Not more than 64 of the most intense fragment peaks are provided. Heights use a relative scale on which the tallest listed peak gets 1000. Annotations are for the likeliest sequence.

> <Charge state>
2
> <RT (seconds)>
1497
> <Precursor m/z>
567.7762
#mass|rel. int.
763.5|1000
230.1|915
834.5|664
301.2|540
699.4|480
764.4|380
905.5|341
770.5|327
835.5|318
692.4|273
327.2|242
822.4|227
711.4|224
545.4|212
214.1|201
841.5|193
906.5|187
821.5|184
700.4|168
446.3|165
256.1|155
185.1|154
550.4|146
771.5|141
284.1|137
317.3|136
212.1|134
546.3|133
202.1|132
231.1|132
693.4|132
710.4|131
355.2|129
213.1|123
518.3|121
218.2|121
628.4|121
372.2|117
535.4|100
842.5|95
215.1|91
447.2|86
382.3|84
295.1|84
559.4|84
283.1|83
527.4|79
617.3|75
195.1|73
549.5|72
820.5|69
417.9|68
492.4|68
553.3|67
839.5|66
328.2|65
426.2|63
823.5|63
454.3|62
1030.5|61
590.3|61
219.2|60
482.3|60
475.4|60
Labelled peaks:
y2	218.2
y3	317.3
y4	446.3
y5	545.4
y6	692.4
y7	763.5
y7++	382.3
y8	834.5
y8++	417.9
y9	905.5
b2	230.1
b3	301.2
b4	372.2
b6	590.3
y5-H2O	527.4
b2-H2O	212.1
b3-H2O	283.1
b3-NH3	284.1
b4-NH3	355.2
b5-NH3	426.2
a2	202.1
y6 M+1	693.4
y7 M+1	764.4
y8 M+1	835.5
y9 M+1	906.5
Proposed peptide: DNAAAM[Oxidation]VEVAK (confidence 99%)
Mods: oxidation on M6
Molecular formula: C46H79N13O18S
Calculated monoisotopic mass: 1133.5387 Da
Mass error: -0.7 ppm
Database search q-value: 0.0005
Residues whose order the peaks leave open: D1-N2, A10-K11

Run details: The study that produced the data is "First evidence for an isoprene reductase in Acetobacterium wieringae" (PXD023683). Recorded for this sample: organism: enrichment culture (Acetobacterium wieringae and Comamonas sp.); material: cells; medium: H2/bicarbonate minimal medium; treatment: no isoprene; time: 10 days. Proteins were subjected to digestion with trypsin. The spectra come from Orbitrap Fusion Lumos, and fragmentation was by HCD. MS2 resolution: low (0.5 m/z tolerance).